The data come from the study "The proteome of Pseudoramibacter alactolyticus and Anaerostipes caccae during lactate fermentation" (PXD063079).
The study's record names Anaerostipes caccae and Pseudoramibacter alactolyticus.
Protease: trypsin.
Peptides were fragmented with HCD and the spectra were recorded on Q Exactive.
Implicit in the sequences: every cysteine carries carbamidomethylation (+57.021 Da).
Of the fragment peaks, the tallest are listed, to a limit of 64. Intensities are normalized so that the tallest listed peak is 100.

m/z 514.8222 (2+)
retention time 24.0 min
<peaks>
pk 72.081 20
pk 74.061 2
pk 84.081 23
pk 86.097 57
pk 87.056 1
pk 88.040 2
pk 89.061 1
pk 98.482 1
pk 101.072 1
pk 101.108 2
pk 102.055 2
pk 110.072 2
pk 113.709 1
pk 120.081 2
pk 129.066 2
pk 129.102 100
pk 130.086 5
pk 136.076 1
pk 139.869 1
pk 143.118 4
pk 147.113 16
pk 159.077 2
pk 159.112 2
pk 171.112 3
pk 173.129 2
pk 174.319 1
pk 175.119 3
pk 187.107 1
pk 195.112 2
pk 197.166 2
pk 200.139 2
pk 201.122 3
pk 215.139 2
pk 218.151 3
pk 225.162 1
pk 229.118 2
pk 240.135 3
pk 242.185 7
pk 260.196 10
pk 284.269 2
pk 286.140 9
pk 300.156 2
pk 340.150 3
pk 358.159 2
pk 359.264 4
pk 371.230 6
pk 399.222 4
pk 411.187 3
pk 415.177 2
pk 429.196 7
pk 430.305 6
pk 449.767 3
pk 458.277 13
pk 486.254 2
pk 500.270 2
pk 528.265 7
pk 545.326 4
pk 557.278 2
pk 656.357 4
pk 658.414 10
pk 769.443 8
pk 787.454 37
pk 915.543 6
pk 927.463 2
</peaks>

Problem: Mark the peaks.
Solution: 129.10 y1-H2O | 86.10 immonium L/I | 787.45 y7 | 84.08 immonium K-NH3 | 72.08 immonium V | 147.11 y1 | 458.28 y8++ | 658.41 y6 | 260.20 y2 | 286.14 internal-DAV | 769.44 b7 | 429.20 internal-EIDA | 242.19 b2 | 371.23 b3 | 430.31 y4 | 915.54 y8 | 130.09 y1-NH3 | 545.33 y5 | 399.22 internal-IDAV | 359.26 y3 | 143.12 internal-AV-CO | 171.11 internal-AV | 449.77 y8-NH3++ | 201.12 internal-ID-CO | 340.15 internal-EID-H2O | 101.11 immonium K | 229.12 internal-ID | 300.16 internal-IDA | 358.16 internal-EID | 486.25 internal-KEID | 88.04 immonium D | 102.06 immonium E | 225.16 b2-NH3

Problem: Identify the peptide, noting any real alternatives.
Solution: IKEIDAVLK [99%]

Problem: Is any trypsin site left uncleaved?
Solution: 1; cleavage was missed after K2.